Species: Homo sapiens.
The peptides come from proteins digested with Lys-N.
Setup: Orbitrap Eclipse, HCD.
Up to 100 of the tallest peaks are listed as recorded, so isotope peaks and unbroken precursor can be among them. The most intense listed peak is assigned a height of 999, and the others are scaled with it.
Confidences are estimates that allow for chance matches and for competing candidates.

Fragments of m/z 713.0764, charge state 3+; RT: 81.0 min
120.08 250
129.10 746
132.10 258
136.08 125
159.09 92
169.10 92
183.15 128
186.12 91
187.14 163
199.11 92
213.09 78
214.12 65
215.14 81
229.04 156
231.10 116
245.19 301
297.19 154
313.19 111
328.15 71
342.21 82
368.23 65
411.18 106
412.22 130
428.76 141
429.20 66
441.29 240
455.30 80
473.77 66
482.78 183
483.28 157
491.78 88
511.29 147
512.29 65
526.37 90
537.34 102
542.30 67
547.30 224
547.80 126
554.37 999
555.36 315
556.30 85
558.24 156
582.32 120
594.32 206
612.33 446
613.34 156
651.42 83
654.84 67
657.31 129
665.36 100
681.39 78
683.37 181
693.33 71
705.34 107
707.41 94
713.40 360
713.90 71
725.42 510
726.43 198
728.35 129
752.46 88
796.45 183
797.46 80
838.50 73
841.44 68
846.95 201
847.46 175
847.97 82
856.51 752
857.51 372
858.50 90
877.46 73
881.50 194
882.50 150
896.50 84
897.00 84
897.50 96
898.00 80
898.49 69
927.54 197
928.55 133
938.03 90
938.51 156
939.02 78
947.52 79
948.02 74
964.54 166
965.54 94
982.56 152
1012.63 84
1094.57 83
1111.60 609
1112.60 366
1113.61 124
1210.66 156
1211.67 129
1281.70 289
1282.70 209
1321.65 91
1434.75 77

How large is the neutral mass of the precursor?
Subtract 1.00728 from the m/z and multiply the result by 3: 2136.207 Da.

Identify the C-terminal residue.
Leucine or isoleucine (L/I).

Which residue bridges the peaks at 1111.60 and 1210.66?
Measured gap 99.06 versus residue mass 99.07: a match to valine (V).

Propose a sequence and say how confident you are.
#1 KNVVLPTETEVAPAKDVTLL (confidence 99%)

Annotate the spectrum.
132.10 = y1+ +L; 245.19 = y2+ +L; 856.51 = y8+; 428.76 = y8++; 927.54 = y9+ +A; 898.49 = y17++; 342.21 = b3+ +KNV; 441.29 = b4+ +V; 554.37 = b5+ +L; 651.42 = b6+ +P; 752.46 = b7+ +T; 881.50 = b8+ +E; 982.56 = b9+ +T; 491.78 = b9++; 1111.60 = b10+ +E; 556.30 = b10++; 1210.66 = b11+ +V; 1281.70 = b12+ +A; 846.95 = b16++; 896.50 = b17++ +V; 838.50 = y8-H2O+; 537.34 = b5-NH3+; 368.23 = b7-NH3++; 964.54 = b9-H2O+; 482.78 = b9-H2O++; 1094.57 = b10-NH3+; 547.30 = b10-H2O++; 938.03 = b18-H2O++; 938.51 = b18-NH3++; 526.37 = a5+; 707.41 = p-NH3+++; 169.10 = internal AP; 186.12 = internal NV-CO; 187.14 = internal TL-CO; 199.11 = internal PT; 213.09 = internal TE-H2O; 214.12 = internal NV; 215.14 = internal TL; 231.10 = internal TE; 297.19 = internal PAK; 313.19 = internal NVV; 328.15 = internal PTE; 412.22 = internal PAKD; 429.20 = internal PTET; 511.29 = internal PAKDV; 558.24 = internal PTETE; 612.33 = internal PAKDVT; 657.31 = internal PTETEV; 483.28 = b9-H2O++ M+1; 512.29 = internal PAKDV M+1; 547.80 = b10-H2O++ M+1; 613.34 = internal PAKDVT M+1; 847.46 = b16++ M+1; 847.97 = b16++ M+2; 857.51 = y8+ M+1; 882.50 = b8+ M+1; 897.00 = b17++ M+1; 897.50 = b17++ M+2; 898.00 = b17++ M+3; 928.55 = y9+ M+1; 965.54 = b9-H2O+ M+1; 1112.60 = b10+ M+1; 1113.61 = b10+ M+2; 1211.67 = b11+ M+1; 1282.70 = b12+ M+1

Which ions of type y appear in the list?
y1, y2, y8, y9 and y17.